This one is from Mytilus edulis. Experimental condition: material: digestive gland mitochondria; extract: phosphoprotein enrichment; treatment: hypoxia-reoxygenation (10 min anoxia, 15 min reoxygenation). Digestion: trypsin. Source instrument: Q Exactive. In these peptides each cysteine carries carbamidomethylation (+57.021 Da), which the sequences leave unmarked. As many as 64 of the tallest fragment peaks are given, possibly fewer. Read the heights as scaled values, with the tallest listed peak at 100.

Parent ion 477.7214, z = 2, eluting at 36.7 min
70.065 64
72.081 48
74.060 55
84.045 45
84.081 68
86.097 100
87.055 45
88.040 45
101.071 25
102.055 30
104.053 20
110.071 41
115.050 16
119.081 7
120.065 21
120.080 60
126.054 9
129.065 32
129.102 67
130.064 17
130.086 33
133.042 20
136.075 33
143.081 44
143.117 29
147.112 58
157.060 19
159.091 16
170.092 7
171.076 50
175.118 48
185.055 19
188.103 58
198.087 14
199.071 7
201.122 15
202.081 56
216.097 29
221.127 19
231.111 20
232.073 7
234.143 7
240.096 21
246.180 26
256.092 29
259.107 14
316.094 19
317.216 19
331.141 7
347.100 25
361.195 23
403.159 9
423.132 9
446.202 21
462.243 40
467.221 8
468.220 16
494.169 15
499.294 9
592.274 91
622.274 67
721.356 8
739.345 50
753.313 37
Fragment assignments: 147.112 y1, 246.180 y2, 317.216 y3, 592.274 y5, 739.345 y6, 216.097 b2, 129.102 y1-H2O, 130.086 y1-NH3, 198.087 b2-H2O, 199.071 b2-NH3, 87.055 a1, 188.103 a2, 331.141 internal CAV, 347.100 internal DCA, 423.132 internal FDC, 494.169 internal FDCA, 72.081 imm V, 74.060 imm T, 84.081 imm K-NH3, 88.040 imm D, 120.080 imm F, 133.042 imm C(cam)
Sequences that fit:
- NTFDCAVK	99%
Monoisotopic mass: 953.4277 Da | Share of listed intensity explained: 43% | Backbone bonds with an ion: 5 of 7 | Neutral mass: 953.428 Da